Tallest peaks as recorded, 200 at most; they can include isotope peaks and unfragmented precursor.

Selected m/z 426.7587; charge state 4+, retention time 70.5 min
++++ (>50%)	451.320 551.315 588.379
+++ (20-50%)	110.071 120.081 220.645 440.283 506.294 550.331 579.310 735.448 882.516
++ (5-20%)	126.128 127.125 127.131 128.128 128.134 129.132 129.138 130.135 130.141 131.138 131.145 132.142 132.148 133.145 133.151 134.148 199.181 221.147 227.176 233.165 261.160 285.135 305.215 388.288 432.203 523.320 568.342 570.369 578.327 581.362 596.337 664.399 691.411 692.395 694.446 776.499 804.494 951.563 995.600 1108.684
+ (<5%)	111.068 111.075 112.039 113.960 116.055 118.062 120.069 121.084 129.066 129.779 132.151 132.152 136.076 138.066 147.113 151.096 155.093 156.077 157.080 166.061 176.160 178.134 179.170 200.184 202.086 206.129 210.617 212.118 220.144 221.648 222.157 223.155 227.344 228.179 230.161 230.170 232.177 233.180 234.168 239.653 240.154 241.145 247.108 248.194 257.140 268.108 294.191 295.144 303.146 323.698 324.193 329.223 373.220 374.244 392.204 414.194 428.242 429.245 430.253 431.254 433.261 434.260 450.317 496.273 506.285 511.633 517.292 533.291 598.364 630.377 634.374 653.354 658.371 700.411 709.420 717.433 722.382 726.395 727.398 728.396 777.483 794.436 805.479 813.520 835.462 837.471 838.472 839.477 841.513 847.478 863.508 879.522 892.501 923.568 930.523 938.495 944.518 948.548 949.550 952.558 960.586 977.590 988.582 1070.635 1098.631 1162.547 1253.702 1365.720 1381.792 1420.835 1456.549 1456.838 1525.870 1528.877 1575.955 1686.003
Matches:
#1 (tmtpro)-QYLLFFHK(tmtpro) - 99%
Modifications: a TMTpro tag on the N-terminus and a TMTpro tag on K8 | Error: +0.1 ppm | Cleavages seen: 6 of 7 | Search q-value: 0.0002 | Source protein: Calcium uniporter protein (Mcu, A6K3V1) | Position in protein: 297-304 | Neutral mass: 1703.006 Da | Order taken from the database: Q1-Y2
Interpreted peaks: immonium H 110.071; immonium H isotope 111.075; immonium F 120.081; immonium F isotope 121.084; tag reporter 126.128; tag reporter 127.125; tag reporter 127.131; tag reporter 128.128; tag reporter 128.134; tag reporter 129.132; tag reporter 129.138; tag reporter 130.135; tag reporter 130.141; tag reporter 131.138; tag reporter 131.145; tag reporter 132.142; tag reporter 132.148; tag reporter 132.151; tag reporter 132.152; tag reporter 133.145; tag reporter 133.151; tag reporter 134.148; immonium Y 136.076; int LL-CO 199.181; int LL-CO isotope 200.184; int LL 227.176; int LL isotope 228.179; int LF-CO 233.165; int LF-CO isotope 234.168; int FH-CO 257.140; int LF 261.160; int FH 285.135; int FF 295.144; tag ion 305.215; int LLF 374.244; int FFH 432.203; y1 451.320; a2 568.342; y2-H2O 570.369; b2-H2O 578.327; b2-NH3 579.310; y2 588.379; b2 596.337; b3-H2O 691.411; b3-NH3 692.395; b3 709.420; y3-H2O 717.433; y3 735.448; b4-H2O 804.494; b4-NH3 805.479; y4 882.516; b5-H2O 951.563; y5 995.600; b6-H2O 1098.631; y6 1108.684; b7 1253.702

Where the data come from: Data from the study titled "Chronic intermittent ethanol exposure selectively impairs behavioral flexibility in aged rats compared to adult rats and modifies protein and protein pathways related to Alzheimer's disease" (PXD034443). The sample is from Rattus norvegicus. Sample conditions: material: hippocampus; time: young adult (8 weeks old at start); tmt mix: ethanol gavage and water gavage rats; fraction: 3. The protease used was trypsin. Instrument: Q Exactive HF.